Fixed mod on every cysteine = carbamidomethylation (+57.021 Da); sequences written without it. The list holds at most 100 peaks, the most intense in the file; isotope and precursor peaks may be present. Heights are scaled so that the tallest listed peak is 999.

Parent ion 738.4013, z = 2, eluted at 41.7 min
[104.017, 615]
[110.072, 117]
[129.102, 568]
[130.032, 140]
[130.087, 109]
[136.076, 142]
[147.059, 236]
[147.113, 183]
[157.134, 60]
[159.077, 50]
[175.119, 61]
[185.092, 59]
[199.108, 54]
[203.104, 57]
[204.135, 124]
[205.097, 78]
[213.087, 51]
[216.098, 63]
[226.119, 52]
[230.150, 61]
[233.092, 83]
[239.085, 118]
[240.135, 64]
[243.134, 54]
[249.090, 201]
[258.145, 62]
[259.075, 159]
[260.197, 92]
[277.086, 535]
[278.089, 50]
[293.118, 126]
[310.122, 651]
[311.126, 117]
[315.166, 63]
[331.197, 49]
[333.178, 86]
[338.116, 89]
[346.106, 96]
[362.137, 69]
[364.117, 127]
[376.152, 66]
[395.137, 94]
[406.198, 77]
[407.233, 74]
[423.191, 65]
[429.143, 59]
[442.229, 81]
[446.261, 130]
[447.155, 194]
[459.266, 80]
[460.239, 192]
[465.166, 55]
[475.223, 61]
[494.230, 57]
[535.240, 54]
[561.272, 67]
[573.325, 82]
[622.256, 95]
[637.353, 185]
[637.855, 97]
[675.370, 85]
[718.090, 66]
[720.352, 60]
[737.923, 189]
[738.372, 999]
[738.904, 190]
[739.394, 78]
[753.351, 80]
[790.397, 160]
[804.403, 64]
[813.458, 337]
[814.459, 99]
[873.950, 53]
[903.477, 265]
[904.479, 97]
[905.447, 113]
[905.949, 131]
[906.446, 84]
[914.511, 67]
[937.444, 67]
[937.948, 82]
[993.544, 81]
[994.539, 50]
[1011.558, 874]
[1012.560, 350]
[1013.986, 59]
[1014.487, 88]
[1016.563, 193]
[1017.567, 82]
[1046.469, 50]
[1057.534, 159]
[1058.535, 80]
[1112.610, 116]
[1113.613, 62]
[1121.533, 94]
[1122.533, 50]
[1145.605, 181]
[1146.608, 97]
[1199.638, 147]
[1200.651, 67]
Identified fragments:
mz,ion
147.113,y1 +K
260.197,y2 +L
675.370,y6
790.397,y7 +D
903.477,y8 +I
1016.563,y9 +I
1145.605,y10 +E
637.353,y11²⁺ +K
203.104,b2 +TT
331.197,b3 +K
460.239,b4 +E
573.325,b5 +I
129.102,y1-H2O
130.087,y1-NH3
185.092,b2-H2O
442.229,b4-H2O
637.855,y11²⁺ iso1
904.479,y8 iso1
1017.567,y9 iso1
1146.608,y10 iso1
Candidate: TTKEIIDASQELK
Confidence: 99%
PTMs: none
Monoisotopic mass: 1474.7879 Da
Backbone bonds with an ion: 8 of 12
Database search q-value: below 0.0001
Protein: ATP synthase CF1 subunit epsilon (atpE, D1J7B3)
Location: 108-120
Measured neutral mass: 1474.788 Da
Residues whose order the peaks leave open: A8-E11
Likely interfering peptide: M[Oxidation]ESTPTPSAVAAAAR (2+), giving y1 175.119, b2 277.086, b3 364.117, y5 459.266, b4 465.166, y9 813.458, y10 914.511, y11 1011.558, y12 1112.610, y13 1199.638

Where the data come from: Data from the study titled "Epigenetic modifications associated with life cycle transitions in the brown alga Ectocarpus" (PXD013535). organism=Ectocarpus siliculosus. Peptides were generated by digestion with trypsin. Instrument: Q Exactive HF-X; fragmentation: HCD.